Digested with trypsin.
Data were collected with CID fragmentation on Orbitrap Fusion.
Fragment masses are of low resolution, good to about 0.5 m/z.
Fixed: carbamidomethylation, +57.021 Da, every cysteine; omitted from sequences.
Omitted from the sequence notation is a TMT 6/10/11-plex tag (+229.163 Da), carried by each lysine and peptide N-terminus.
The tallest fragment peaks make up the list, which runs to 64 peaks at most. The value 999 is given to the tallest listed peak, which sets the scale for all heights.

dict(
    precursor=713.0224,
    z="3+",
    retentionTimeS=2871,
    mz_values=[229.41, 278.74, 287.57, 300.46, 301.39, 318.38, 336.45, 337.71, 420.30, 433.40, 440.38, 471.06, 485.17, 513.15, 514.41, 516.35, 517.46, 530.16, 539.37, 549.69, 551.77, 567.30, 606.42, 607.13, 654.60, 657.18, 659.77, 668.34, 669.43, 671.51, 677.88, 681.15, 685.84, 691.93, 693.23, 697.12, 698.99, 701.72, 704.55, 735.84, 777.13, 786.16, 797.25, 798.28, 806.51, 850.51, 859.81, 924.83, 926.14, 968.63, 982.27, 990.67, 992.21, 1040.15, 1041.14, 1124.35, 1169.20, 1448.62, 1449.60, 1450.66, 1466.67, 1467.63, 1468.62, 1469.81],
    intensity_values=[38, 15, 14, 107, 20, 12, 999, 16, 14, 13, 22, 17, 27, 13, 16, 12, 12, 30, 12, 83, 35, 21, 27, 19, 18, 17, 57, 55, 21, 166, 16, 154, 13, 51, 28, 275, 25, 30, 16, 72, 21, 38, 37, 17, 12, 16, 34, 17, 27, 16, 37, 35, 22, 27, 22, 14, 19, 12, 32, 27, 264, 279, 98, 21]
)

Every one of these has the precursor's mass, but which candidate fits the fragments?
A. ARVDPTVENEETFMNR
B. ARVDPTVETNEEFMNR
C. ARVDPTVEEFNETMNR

A. Matches among the b and y ions: 23 for A, 18 for B and 15 for C.

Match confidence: very strong
Fragment matches: [(567.30, "y4"), (668.34, "y5"), (797.25, "y6"), (1466.67, "y12"), (229.41, "b2^2"), (671.51, "b4"), (336.45, "b4^2"), (549.69, "b8^2"), (606.42, "b9^2"), (786.16, "b12^2"), (982.27, "b15^2"), (1449.60, "y12-NH3"), (440.38, "b2-NH3"), (777.13, "b12-H2O^2"), (669.43, "y5 M+1"), (798.28, "y6 M+1"), (1450.66, "y12-NH3 M+1"), (1467.63, "y12 M+1")]